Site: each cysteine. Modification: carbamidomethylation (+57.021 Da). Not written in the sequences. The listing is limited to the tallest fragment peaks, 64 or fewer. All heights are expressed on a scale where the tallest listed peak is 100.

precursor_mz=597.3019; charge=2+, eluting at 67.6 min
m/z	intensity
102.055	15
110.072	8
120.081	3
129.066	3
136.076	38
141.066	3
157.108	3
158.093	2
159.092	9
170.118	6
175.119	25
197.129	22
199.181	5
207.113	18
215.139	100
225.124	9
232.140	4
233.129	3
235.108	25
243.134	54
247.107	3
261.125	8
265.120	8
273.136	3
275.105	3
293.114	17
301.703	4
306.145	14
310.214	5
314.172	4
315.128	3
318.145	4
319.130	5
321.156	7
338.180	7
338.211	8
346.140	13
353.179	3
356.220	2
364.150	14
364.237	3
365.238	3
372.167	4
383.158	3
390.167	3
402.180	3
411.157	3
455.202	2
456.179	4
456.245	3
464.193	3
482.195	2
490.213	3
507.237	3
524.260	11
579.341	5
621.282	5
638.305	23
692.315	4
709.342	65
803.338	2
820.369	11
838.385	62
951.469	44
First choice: ELLEANWYR 99%
Modifications: none
Formula: C55H80N14O16
Calculated mass: 1192.5877 Da
Precursor error: +1.3 ppm
Bonds covered: 7 of 8
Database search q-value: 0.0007
Peak labels: {"a1+": 102.055, "immonium Y": 136.076, "y1-H2O+": 157.108, "y1-NH3+": 158.093, "immonium W": 159.092, "y1+": 175.119, "a2+": 215.139, "b2-H2O+": 225.124, "b2+": 243.134, "internal LEA": 314.172, "internal EAN": 315.128, "y2-NH3+": 321.156, "y2+": 338.180, "b3-H2O+": 338.211, "b3+": 356.220, "internal ANW": 372.167, "internal NWY": 464.193, "y3-NH3+": 507.237, "y3+": 524.260, "y4-NH3+": 621.282, "y4+": 638.305, "y5-NH3+": 692.315, "y5+": 709.342, "y6-H2O+": 820.369, "y6+": 838.385, "y7+": 951.469}

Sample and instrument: enzyme=trypsin. For these measurements the instrument was Q Exactive HF and fragmentation was done by HCD.